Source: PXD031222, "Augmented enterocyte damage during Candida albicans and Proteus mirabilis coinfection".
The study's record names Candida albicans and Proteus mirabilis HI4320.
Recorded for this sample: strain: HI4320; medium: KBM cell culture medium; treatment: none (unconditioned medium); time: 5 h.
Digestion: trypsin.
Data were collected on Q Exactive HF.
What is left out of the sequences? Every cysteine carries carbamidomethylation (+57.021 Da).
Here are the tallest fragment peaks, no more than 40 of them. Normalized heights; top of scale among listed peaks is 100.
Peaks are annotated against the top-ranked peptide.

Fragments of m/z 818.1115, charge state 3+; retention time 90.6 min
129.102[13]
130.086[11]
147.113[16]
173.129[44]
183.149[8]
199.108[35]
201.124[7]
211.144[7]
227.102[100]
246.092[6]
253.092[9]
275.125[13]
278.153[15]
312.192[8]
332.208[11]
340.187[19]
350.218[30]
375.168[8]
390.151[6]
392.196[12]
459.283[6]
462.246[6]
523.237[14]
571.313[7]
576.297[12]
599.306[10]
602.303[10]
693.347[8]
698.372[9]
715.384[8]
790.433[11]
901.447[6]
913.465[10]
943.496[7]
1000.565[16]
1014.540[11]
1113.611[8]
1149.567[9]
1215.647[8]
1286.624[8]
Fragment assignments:
147.113: y1 +K
576.297: y5
790.433: y7 +TL
1000.565: y9 +PI
1215.647: y11 +SQ
201.124: b2 +SL
129.102: y1-18
130.086: y1-17
173.129: a2
312.192: PIT internal
340.187: LPE internal
462.246: PINH internal
599.306: PINHH internal
698.372: PINHHV internal
Match: SLPEIPINHHVSQPITLSDQVK
Est. probability: 90%
Chemical formula: C109H178N30O34; Monoisotopic mass: 2451.3122 Da; Precursor mass error: +0.2 ppm; Explained intensity: 34%; Bond coverage: 6 of 21; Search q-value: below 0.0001; Protein match: Hydrogenase-4 component I (hyfI, B4EXB9); Species: Proteus mirabilis
Likely interfering peptide: LVHHDIIDAVMNMK [z=2] - y2 278.153, b3 350.218, y3 392.196, y4 523.237, b5 602.303, b6 715.384, b8 943.496, b9 1014.540, b10 1113.611, y10 1149.567, y11 1286.624